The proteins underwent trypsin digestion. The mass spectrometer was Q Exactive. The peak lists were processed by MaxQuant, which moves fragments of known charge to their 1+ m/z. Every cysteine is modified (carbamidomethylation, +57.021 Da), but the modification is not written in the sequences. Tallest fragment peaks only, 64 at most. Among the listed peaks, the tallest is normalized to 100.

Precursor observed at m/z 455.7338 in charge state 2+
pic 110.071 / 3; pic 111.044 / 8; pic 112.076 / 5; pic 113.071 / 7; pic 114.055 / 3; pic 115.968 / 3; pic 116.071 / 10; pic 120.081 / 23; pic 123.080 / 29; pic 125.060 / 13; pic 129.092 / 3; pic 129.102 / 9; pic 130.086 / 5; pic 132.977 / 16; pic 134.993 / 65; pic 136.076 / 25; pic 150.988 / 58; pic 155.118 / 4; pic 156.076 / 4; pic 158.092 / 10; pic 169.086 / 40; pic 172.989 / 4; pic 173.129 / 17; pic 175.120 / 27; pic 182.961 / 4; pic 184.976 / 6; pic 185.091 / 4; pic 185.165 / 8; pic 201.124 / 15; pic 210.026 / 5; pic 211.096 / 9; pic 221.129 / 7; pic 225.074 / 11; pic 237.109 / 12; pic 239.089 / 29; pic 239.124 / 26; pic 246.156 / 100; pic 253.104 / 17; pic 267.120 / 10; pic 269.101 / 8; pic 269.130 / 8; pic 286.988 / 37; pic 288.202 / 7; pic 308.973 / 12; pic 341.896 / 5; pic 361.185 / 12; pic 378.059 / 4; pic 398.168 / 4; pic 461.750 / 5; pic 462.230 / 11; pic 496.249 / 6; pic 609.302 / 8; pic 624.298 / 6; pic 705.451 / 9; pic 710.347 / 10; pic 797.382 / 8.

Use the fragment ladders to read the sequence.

For the precursor at m/z 455.7338 in charge state 2+, the neutral mass is 909.453 Da.

Reading from the C-terminal end, the y series starts at water plus a proton (19.018):
y1 175.120: +156.102 = R
y2 246.156: +71.036 = A
y3 361.185: +115.029 = maybe D
y4 462.230: +101.045 = T
y5 609.302: +147.072 = F
y6 710.347: +101.045 = T
y7 797.382: +87.035 = S
From: last y ion; to: whole peptide (MH+); difference: 113.08 = L/I

The steps fix LSTFT[115.029 Da]AR, where a mass stands for residues that they leave open. L = Leu or Ile.

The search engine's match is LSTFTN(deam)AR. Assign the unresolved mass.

Gap 115.029 -> N(deam) (115.027)
The whole peptide comes to 909.456 Da, against 909.453 measured.

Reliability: 99%
Peak labels: {"120.081": "immonium F", "158.092": "y1-NH3", "173.129": "a2", "175.120": "y1", "201.124": "b2", "246.156": "y2", "361.185": "y3", "462.230": "y4", "609.302": "y5", "710.347": "y6", "797.382": "y7"}